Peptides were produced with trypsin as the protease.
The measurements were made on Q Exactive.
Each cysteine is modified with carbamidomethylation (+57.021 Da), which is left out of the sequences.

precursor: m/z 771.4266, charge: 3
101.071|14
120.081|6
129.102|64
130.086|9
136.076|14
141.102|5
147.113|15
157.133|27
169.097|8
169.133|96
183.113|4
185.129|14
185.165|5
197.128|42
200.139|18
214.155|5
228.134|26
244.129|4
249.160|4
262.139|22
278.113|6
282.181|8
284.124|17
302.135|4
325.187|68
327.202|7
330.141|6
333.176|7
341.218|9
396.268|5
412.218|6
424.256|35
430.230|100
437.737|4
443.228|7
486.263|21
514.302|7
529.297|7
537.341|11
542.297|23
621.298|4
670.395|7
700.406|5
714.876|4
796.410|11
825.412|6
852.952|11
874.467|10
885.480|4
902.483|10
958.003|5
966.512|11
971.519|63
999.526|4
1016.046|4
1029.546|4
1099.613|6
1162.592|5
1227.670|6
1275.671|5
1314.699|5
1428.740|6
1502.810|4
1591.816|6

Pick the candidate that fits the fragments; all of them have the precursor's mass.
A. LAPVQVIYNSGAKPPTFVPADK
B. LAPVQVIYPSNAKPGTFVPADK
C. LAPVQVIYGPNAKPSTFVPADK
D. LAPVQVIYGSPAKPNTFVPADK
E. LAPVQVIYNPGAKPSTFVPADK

The peptide is LAPVQVIYNSGAKPPTFVPADK (A). Matched ions (b and y): 22 for A, 15 for B, 15 for C, 15 for D and 16 for E.

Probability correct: 99%
Fragment assignments:
y1 147.113
y2 262.139
y3 333.176
y4 430.230
y5 529.297
y8 874.467
y8^2 437.737
y9 971.519
y9^2 486.263
y10 1099.613
y12 1227.670
y13 1314.699
y14 1428.740
y14^2 714.876
y15 1591.816
y15^2 796.410
y16^2 852.952
y17^2 902.483
y18^2 966.512
y19^2 1016.046
b2 185.129
b3 282.181
y1-H2O 129.102
y1-NH3 130.086
y2-H2O 244.129
y4-H2O 412.218
y18-NH3^2 958.003
a2 157.133
int. AP-CO 141.102
int. AP 169.097
int. PV-CO 169.133
int. PV 197.128
int. AK 200.139
int. VQ 228.134
int. YN 278.113
int. PAD 284.124
int. PVQ 325.187
int. VQV 327.202
int. NSGA 330.141
int. QVI 341.218
int. PVQV 424.256
int. PPTF 443.228
int. PVQVI 537.341
int. PPTFV 542.297
int. PVQVIY 700.406
imm. Q 101.071
imm. F 120.081
imm. Y 136.076